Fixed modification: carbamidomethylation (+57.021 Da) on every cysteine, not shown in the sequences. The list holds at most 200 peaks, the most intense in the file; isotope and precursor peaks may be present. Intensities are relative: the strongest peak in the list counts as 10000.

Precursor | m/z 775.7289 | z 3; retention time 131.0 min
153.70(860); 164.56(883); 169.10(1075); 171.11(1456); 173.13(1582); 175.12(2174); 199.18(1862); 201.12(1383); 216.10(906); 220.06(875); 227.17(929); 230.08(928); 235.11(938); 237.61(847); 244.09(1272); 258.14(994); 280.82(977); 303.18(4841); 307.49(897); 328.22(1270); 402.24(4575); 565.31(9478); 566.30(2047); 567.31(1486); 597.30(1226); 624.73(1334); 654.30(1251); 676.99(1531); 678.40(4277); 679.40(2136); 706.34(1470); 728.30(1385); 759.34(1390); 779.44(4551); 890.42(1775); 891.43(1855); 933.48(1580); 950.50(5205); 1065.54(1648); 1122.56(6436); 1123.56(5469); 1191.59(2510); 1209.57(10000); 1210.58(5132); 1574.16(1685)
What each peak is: 171.11 b2; 173.13 int(LS-CO); 175.12 y1; 199.18 int(LL-CO); 201.12 int(LS); 216.10 int(NT); 227.17 int(LL); 230.08 int(GDG); 244.09 int(QD); 258.14 int(LSG); 303.18 y3; 328.22 int(TLL); 402.24 y4; 565.31 y5; 678.40 y6; 679.40 y6 13C; 759.34 b7-H2O; 779.44 y7; 890.42 b8; 891.43 b8 13C; 933.48 y9-NH3; 950.50 y9; 1065.54 y10; 1122.56 y11; 1123.56 y11 13C; 1191.59 y12-H2O; 1209.57 y12; 1210.58 y12 13C
Suggested sequence: GLQDFDTLLLSGDGNTLYVGAR
Confidence: near certain, 99%
Modified residues: none
Elemental formula: C102H161N27O35
Precursor error: +0.0 ppm
Intensity explained: 81%
Bonds covered: 12 of 21
Precursor neutral mass: 2324.165 Da

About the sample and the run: Sample species: Homo sapiens. Experimental condition: material: monocyte culture supernatant (secretome); method: SDS-PAGE in-gel digest, nanoLC-MS/MS Q Exactive HCD, label-free. The peptides come from proteins digested with trypsin. Tandem mass spectra were obtained by HCD.